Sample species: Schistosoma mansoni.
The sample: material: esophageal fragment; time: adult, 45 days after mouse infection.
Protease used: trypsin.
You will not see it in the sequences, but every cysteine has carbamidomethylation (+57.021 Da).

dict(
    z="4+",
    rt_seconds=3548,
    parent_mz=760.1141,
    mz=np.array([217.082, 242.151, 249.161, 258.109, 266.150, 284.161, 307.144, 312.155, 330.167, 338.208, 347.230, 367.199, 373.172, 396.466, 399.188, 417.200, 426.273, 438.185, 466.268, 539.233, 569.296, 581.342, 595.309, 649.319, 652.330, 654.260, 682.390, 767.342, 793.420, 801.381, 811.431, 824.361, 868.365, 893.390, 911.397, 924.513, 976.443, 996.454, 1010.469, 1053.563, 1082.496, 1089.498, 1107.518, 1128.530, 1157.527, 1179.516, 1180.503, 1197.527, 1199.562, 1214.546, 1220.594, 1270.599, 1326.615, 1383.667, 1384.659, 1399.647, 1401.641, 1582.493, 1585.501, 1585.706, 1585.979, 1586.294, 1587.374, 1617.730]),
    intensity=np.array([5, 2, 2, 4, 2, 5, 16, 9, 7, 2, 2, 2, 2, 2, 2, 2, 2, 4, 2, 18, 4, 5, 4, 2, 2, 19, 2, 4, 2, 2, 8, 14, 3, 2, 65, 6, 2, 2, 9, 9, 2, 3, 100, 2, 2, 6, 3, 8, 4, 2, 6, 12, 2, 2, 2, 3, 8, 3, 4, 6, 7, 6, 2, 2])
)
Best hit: TVESLMAADHNLDKEYLPVSGIDTMCK
Conf.: 0.99
Other candidates: n/a
PTMs: only the fixed ones | Mass error: +1.0 ppm | Matched intensity: 67% | Bonds covered: 13 of 26 | Observed mass: 3036.427 Da | Residues the ladder does not order: T1-E3, L5-E15, C26-K27
Fragment assignments: internal ES (217.08) | internal AAD (258.11) | internal PVS-H2O (266.15) | internal PVS (284.16) | y2 (307.14) | b3-H2O (312.16) | b3 (330.17) | internal DKE (373.17) | b4-H2O (399.19) | b4 (417.20) | y3 (438.19) | y4 (539.23) | internal PVSGID (569.30) | y5 (654.26) | y6 (767.34) | y7 (824.36) | y8-H2O (893.39) | y8 (911.40) | y9 (1010.47) | y10 (1107.52) | y11 (1220.59) | y12 (1383.67) | y12 isotope (1384.66)